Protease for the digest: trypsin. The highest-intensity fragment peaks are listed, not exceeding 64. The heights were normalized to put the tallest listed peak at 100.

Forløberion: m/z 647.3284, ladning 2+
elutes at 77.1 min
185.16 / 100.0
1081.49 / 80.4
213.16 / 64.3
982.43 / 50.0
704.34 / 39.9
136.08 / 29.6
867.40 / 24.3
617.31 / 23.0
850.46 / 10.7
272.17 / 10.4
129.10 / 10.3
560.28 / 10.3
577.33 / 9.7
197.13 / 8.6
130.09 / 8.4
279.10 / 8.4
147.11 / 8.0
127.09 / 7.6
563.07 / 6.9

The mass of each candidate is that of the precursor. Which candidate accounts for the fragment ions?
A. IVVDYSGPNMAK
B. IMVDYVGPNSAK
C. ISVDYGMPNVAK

Selected: A, IVVDYSGPNMAK.

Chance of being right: 0.99
Ions assigned: 147.11 y_1 | 560.28 y_5 | 617.31 y_6 | 704.34 y_7 | 867.40 y_8 | 982.43 y_9 | 1081.49 y_10 | 213.16 b_2 | 129.10 y_1-H2O | 130.09 y_1-NH3 | 185.16 a_2 | 279.10 internal-DY | 136.08 imm(Y)